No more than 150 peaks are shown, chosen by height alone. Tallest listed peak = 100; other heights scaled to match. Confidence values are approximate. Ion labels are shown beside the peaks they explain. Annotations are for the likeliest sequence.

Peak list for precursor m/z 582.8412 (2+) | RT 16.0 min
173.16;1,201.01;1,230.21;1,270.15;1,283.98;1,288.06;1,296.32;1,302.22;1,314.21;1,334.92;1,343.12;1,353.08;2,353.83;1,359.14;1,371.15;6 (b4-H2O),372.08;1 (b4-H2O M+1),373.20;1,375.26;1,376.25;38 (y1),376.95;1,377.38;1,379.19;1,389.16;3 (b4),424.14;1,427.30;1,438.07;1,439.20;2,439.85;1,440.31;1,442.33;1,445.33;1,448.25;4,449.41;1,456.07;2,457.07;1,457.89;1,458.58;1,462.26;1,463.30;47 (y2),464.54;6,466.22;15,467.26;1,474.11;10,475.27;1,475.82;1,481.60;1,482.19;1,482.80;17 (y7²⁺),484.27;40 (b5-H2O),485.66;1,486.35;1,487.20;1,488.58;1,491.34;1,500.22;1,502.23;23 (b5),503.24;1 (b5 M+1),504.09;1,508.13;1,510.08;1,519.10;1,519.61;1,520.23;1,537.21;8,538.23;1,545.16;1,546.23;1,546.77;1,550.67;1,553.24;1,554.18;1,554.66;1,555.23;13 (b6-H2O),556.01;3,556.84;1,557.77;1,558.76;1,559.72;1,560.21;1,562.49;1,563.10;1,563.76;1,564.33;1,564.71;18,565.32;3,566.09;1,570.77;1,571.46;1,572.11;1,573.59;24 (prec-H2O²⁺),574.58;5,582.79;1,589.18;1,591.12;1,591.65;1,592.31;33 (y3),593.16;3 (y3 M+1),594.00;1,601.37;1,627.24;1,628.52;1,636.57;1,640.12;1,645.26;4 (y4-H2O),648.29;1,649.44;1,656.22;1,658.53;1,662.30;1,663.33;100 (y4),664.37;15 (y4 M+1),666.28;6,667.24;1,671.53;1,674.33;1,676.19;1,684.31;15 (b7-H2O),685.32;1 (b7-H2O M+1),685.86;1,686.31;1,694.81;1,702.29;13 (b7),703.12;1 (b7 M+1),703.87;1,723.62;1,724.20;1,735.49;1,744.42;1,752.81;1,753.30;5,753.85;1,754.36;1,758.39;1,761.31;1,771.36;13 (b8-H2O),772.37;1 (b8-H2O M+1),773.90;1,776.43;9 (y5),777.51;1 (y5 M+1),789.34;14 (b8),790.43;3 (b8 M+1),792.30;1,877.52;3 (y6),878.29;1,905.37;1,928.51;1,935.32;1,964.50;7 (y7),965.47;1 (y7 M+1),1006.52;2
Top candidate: SISTIAESK[+229.1629], probability 0.99
Intensity explained: 74% | Cleavages seen: 7 of 8 | Protein match: Glutamate decarboxylase beta (gadB, P69911) | Species: Escherichia coli

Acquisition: Sample: Escherichia coli. Sample details: strain: DH5-alpha; material: cell lysate digest; medium: LB broth. Enzyme used for proteolysis: trypsin. MS/MS on Orbitrap Fusion, fragmentation by CID. Fragment masses are of low resolution, good to about 0.5 m/z.